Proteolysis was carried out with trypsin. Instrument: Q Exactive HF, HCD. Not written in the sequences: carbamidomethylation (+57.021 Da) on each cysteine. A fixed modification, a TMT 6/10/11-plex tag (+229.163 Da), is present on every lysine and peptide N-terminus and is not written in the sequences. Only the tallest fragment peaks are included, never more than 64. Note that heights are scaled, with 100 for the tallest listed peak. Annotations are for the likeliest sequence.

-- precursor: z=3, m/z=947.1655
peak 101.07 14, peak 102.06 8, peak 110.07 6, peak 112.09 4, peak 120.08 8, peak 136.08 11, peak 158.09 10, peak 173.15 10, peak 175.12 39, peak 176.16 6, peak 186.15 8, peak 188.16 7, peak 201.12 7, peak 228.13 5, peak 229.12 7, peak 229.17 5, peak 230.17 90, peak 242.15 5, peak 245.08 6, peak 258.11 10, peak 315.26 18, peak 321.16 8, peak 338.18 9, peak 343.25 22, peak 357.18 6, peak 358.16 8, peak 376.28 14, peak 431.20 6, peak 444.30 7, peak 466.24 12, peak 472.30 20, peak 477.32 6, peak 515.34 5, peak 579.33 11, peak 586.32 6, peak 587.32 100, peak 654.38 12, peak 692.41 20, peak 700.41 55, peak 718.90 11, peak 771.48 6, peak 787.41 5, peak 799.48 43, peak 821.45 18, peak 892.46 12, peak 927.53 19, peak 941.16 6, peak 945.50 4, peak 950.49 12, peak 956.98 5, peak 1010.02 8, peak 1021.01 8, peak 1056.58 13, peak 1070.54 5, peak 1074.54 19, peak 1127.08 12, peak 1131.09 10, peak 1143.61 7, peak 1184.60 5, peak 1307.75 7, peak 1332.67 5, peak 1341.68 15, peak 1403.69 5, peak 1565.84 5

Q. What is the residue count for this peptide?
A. 19 residues.

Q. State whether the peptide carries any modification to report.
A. Nope.

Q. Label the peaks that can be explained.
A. 175.12 -> y1+, 338.18 -> y2+, 466.24 -> y3+, 579.33 -> y4+, 692.41 -> y5+, 821.45 -> y6+, 950.49 -> y7+, 1307.75 -> y8+, 654.38 -> y8++, 718.90 -> y9++, 1565.84 -> y10+, 892.46 -> y12++, 956.98 -> y13++, 1021.01 -> y14++, 1070.54 -> y15++, 1127.08 -> y16++, 1184.60 -> y17++, 343.25 -> b1+, 472.30 -> b2+, 587.32 -> b3+, 700.41 -> b4+, 799.48 -> b5+, 927.53 -> b6+, 1056.58 -> b7+, 1143.61 -> b8+, 1403.69 -> b10+, 945.50 -> b12++, 1010.02 -> b13++, 1074.54 -> b14++, 1131.09 -> b15++, 158.09 -> y1-NH3+, 321.16 -> y2-NH3+, 315.26 -> a1+, 444.30 -> a2+, 771.48 -> a5+, 941.16 -> prec-H2O+++, 201.12 -> int DL-CO, 228.13 -> int VQ, 229.12 -> int DL, 242.15 -> int LQ, 245.08 -> int ED, 258.11 -> int QE, 357.18 -> int VQE, 358.16 -> int EDL, 101.07 -> immonium Q, 102.06 -> immonium E, 112.09 -> immonium R-NH3, 136.08 -> immonium Y, 230.17 -> tag ion

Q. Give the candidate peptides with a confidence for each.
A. LEDLVQESMEEKEELLQYR
Posterior probability: 99%
Also possible: none

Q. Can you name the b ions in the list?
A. b1, b2, b3, b4, b5, b6, b7, b8, b10, b12, b13, b14 and b15.

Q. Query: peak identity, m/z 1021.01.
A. The annotation at m/z 1021.01 is y14++, which stands for the last 14 residues (QESMEEKEELLQYR), charge 2+.